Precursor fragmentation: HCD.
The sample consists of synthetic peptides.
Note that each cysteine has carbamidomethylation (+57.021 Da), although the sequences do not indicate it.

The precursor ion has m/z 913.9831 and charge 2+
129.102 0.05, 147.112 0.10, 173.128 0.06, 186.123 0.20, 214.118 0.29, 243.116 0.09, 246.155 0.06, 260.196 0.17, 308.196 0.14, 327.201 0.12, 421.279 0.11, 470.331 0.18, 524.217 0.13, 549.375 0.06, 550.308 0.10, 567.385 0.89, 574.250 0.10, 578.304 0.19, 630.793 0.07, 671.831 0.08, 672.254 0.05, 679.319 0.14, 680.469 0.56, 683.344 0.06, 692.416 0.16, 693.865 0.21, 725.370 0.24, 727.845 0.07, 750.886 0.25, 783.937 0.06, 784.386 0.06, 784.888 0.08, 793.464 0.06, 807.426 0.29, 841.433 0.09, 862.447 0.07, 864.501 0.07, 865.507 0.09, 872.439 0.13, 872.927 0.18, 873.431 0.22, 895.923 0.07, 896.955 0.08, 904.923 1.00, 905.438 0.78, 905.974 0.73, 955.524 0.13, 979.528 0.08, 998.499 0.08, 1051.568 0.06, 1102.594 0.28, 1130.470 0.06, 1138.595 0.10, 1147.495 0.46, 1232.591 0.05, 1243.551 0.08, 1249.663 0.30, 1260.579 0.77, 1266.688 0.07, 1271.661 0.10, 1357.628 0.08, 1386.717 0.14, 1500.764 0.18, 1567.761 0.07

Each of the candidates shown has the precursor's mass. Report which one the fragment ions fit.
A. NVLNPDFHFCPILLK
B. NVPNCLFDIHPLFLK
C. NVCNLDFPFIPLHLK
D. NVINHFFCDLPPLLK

NVINHFFCDLPPLLK, listed as D. Ion types: b and y; matched: 12 for A, 6 for B, 6 for C and 27 for D.

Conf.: 99%
Peak assignments: y1-18 = 129.102; y1 = 147.112; a2 = 186.123; b2 = 214.118; y2 = 260.196; internal-LPP = 308.196; b3 = 327.201; internal-LPPL = 421.279; y4 = 470.331; a5 = 550.308; y5 = 567.385; b9^2 = 574.250; b5 = 578.304; b10^2 = 630.793; b11^2 = 679.319; y6 = 680.469; y11^2 = 693.865; b6 = 725.370; b12^2 = 727.845; y12^2 = 750.886; b13^2 = 784.386; b13^2+i = 784.888; y13^2 = 807.426; b7 = 872.439; y8 = 955.524; y9 = 1102.594; b9-17 = 1130.470; b9 = 1147.495; a10 = 1232.591; b10-17 = 1243.551; y10 = 1249.663; b10 = 1260.579; b11 = 1357.628; y11 = 1386.717; y12 = 1500.764; b13 = 1567.761